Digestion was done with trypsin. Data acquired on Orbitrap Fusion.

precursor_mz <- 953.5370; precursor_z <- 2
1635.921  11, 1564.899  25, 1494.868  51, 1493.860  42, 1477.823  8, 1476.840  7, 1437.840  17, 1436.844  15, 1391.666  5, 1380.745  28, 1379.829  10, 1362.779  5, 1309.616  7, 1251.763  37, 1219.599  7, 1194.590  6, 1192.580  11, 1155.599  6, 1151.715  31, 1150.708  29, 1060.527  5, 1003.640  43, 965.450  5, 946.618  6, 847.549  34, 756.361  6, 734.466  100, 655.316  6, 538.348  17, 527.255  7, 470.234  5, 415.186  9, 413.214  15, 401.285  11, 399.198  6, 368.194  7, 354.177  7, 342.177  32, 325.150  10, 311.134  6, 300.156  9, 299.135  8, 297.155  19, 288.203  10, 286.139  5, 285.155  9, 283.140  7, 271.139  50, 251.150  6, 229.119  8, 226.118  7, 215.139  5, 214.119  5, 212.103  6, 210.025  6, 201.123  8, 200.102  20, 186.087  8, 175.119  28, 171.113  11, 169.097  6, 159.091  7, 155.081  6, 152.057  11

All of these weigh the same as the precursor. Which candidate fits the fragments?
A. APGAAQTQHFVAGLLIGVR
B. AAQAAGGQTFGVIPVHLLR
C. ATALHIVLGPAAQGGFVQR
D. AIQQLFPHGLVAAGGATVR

Which one? B, AAQAAGGQTFGVIPVHLLR. b and y ions with a match: 5 for A, 21 for B, 1 for C and 1 for D.

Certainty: 99%
Marked peaks:
ion	m/z
y1	175.119
GQ internal	186.087
AQ internal	200.102
HL internal	251.150
b3	271.139
y2	288.203
b4-NH3	325.150
b4	342.177
y3	401.285
b5	413.214
b6	470.234
b7	527.255
y4	538.348
b8	655.316
y6	734.466
b9	756.361
y7	847.549
y8	946.618
y9	1003.640
y10	1150.708
y10+i	1151.715
y11	1251.763
y12-NH3	1362.779
y13	1436.844
y13+i	1437.840
y14-NH3	1476.840
y14	1493.860
y14+i	1494.868
y15	1564.899
y16	1635.921